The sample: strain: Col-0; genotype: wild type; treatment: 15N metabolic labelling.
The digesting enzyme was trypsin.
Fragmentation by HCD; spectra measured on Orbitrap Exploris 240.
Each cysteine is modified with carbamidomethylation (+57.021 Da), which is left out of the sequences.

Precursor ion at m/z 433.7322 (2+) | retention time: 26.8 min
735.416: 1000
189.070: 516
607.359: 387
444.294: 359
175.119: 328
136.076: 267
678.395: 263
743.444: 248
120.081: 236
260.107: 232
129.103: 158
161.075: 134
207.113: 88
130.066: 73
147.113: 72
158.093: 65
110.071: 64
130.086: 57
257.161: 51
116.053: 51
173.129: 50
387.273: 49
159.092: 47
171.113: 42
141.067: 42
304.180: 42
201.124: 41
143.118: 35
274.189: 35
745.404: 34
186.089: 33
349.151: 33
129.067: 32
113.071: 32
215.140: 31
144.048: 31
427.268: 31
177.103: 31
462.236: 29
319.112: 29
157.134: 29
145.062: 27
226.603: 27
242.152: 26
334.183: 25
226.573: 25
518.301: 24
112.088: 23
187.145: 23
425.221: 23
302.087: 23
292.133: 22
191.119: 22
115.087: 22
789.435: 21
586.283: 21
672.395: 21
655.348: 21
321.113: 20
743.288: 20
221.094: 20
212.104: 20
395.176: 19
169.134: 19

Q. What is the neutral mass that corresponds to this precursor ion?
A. The m/z less the proton mass (1.00728), all multiplied by 2, is 865.450 Da.

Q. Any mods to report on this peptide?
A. No, there is none to report.

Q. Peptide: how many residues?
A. It contains 8 residues.

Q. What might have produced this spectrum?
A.
  MGAYGLVR: confident, 99%

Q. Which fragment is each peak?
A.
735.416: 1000 y(7)
189.070: 516 b(2)
607.359: 387 y(5)
444.294: 359 y(4)
175.119: 328 y(1)
136.076: 267 Y immonium
678.395: 263 y(6)
743.444: 248 unknown
120.081: 236 unknown
260.107: 232 b(3)
129.103: 158 unknown
161.075: 134 a(2)
207.113: 88 unknown
130.066: 73 unknown
147.113: 72 unknown
158.093: 65 y(1)-NH3
110.071: 64 unknown
130.086: 57 unknown
257.161: 51 y(2)-NH3
116.053: 51 unknown
173.129: 50 unknown
387.273: 49 y(3)
159.092: 47 unknown
171.113: 42 internal GL
141.067: 42 unknown
304.180: 42 y(5)++
201.124: 41 unknown
143.118: 35 internal GL-CO
274.189: 35 y(2)
745.404: 34 unknown
186.089: 33 unknown
349.151: 33 internal GAYG
129.067: 32 internal GA
113.071: 32 unknown
215.140: 31 unknown
144.048: 31 unknown
427.268: 31 y(4)-NH3
177.103: 31 unknown
462.236: 29 unknown
319.112: 29 unknown
157.134: 29 unknown
145.062: 27 unknown
226.603: 27 unknown
242.152: 26 unknown
334.183: 25 unknown
226.573: 25 unknown
518.301: 24 unknown
112.088: 23 R-NH3 immonium
187.145: 23 unknown
425.221: 23 prec-NH3++
302.087: 23 unknown
292.133: 22 internal GAY
191.119: 22 unknown
115.087: 22 unknown
789.435: 21 unknown
586.283: 21 unknown
672.395: 21 unknown
655.348: 21 unknown
321.113: 20 unknown
743.288: 20 unknown
221.094: 20 internal YG
212.104: 20 unknown
395.176: 19 unknown
169.134: 19 unknown

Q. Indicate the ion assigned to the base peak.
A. m/z 735.416: y(7), the last 7 residues (GAYGLVR), charge 1+.